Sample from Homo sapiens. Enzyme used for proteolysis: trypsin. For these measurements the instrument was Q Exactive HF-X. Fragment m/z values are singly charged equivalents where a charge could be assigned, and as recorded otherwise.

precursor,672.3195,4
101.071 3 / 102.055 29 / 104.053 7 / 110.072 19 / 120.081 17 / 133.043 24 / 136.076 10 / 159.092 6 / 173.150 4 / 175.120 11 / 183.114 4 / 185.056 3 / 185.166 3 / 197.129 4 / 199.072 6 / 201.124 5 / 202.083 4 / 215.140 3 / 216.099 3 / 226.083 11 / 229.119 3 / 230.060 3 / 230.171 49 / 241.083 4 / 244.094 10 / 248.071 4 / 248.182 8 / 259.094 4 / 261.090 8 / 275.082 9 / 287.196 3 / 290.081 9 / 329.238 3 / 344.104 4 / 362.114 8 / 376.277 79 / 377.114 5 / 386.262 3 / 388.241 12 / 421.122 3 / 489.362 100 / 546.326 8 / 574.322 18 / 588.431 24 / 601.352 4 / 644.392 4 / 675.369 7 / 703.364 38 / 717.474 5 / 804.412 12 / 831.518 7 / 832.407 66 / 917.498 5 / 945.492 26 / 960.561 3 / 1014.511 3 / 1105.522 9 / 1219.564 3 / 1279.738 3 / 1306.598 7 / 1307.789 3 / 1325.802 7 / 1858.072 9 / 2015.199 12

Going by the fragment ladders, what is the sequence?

The neutral mass is 2685.249 Da for the 4+ precursor at m/z 672.3195.

Stepping through the y ions from the C-terminus, beginning from water plus a proton (19.018):
y1 376.277: +357.259 = K(+229.16)
y2 489.362: +113.085 = L/I
y3 588.431: +99.069 = V
y4 717.474: +129.043 = E
y5 831.518: +114.044 = N
y6 960.561: +129.043 = E
From the end of the y ladder to the whole peptide (MH+): 1725.70 = unidentified residues

b ions: N-terminus first, starting mass one proton (1.007):
b1 287.196: +286.189 = G with the terminal +229.16
b2 388.241: +101.045 = T
b3 574.322: +186.081 = W
b4 703.364: +129.042 = E
b5 832.407: +129.043 = E
b6 945.492: +113.085 = L/I
b7 1105.522: +160.030 = C(+57.02)
b8 1219.564: +114.042 = N
b9 1306.598: +87.034 = S

Given the precursor mass, the b ion at 1306.598 and the y ion at 960.561 break bonds that are 420.10 apart: unidentified residues

Combined: [+229.1629]-GTWEELC[+57.0215]NS[420.10 Da]ENEVLK[+229.1629]. These steps give only the mass of each gap. L = Leu or Ile.

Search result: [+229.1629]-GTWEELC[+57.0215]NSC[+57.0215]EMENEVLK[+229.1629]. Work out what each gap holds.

420.10: C[+57.0215]EM, 420.114 by calculation
Peptide mass: 2685.249 Da (calculated).

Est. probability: 99%
Peak annotations: {"E immonium": 102.06, "M immonium": 104.05, "C(cam) immonium": 133.04, "W immonium": 159.09, "internal EV-CO": 201.12, "internal NS": 202.08, "internal EN-CO": 216.10, "internal EN-H2O": 226.08, "internal EV": 229.12, "internal SC[+57.0215]-H2O": 230.06, "tag ion": 230.17, "internal EE-H2O": 241.08, "internal EN": 244.09, "internal SC[+57.0215]": 248.07, "internal EE": 259.09, "internal EM": 261.09, "internal C[+57.0215]N": 275.08, "b1": 287.20, "internal C[+57.0215]E": 290.08, "internal C[+57.0215]NS-H2O": 344.10, "internal C[+57.0215]NS": 362.11, "y1": 376.28, "internal SC[+57.0215]E": 377.11, "b2": 388.24, "internal C[+57.0215]EM": 421.12, "y2": 489.36, "a3": 546.33, "b3": 574.32, "y3": 588.43, "a4": 675.37, "b4": 703.36, "y4": 717.47, "a5": 804.41, "y5": 831.52, "b5": 832.41, "a6": 917.50, "b6": 945.49, "y6": 960.56, "b7": 1105.52, "b8": 1219.56, "b9": 1306.60}